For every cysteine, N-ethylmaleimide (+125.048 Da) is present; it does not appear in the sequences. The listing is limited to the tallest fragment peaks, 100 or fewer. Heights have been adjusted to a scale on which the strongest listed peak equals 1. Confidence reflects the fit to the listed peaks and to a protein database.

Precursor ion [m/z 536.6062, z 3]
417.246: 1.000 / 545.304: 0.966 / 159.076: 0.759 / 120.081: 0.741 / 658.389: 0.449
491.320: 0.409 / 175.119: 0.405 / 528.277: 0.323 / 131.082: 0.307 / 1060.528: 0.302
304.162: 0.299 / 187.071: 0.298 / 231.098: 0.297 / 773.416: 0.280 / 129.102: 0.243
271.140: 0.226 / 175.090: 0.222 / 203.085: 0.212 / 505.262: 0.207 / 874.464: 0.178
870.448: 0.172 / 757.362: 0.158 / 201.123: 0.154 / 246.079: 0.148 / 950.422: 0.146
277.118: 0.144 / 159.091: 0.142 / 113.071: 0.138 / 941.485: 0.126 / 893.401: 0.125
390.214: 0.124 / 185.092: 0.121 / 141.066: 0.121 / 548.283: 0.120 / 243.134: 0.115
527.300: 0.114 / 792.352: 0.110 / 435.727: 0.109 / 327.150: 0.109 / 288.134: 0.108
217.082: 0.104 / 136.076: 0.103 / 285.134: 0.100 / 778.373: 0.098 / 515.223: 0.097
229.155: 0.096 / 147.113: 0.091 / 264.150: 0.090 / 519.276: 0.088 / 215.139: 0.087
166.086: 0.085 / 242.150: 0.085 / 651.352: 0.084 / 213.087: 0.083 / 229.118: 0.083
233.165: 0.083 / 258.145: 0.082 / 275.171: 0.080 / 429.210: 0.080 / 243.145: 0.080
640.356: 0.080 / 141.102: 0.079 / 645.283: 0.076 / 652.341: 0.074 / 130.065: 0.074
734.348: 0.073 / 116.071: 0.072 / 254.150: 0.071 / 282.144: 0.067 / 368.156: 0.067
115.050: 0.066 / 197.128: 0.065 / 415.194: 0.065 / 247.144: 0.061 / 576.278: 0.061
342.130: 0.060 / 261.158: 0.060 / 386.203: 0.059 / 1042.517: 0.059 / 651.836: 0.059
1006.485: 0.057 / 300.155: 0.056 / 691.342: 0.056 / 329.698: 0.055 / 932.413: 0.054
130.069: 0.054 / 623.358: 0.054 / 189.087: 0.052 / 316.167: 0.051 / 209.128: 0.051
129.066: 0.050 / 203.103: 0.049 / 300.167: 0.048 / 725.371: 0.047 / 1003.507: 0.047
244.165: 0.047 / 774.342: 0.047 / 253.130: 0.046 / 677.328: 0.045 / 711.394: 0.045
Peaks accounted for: imm(F) 120.081; a2+ 131.082; b2-H2O+ 141.066; b2+ 159.076; y1+ 175.119; GE internal 187.071; TD-CO internal 189.087; DL-CO internal 201.123; ET-CO internal 203.103; y3++ 209.128; ET-H2O internal 213.087; LE-CO internal 215.139; TD internal 217.082; DL internal 229.118; ET internal 231.098; LQ internal 242.150; LE internal 243.134; y4-H2O++ 264.150; b3-H2O+ 288.134; K[+114.0429]G internal 300.167; y2+ 304.162; y5++ 329.698; FK[+114.0429] internal 390.214; y3+ 417.246; K[+114.0429]GE internal 429.210; y4-H2O+ 527.300; y4-NH3+ 528.277; y4+ 545.304; b4+ 548.283; FK[+114.0429]GE internal 576.278; y10++ 651.836; y10++ iso1 652.341; y5+ 658.389; y11++ 725.371; b6+ 734.348; y6+ 773.416; y7+ 874.464; b8-H2O+ 932.413; b8+ 950.422; y8+ 1003.507; y9-H2O+ 1042.517; y9+ 1060.528
Proposed sequence: GTFK[+114.0429]GETDLQLER, 99%
Modifications: a diglycine remnant of ubiquitin on K4
Elemental formula: C68H110N20O25
Theoretical neutral mass: 1606.7951 Da
Precursor mass error: +1.0 ppm
Matched intensity: 60%
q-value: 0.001
Protein: Tubulin beta-2 chain (tbb-2, P52275)
Location: 34-46
Observed mass: 1606.797 Da
Termini: one end was not made by the enzyme

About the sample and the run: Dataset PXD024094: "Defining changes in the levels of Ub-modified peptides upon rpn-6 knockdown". Sample source (organism): Caenorhabditis elegans. Recorded for this sample: material: whole worms; genotype: wild type; time: day 5 of adulthood; extract: diGly (K-ε-GG) peptide enrichment; treatment: vector RNAi (control). Proteins were proteolysed with trypsin. MS2 spectra: HCD, acquired on Q Exactive HF.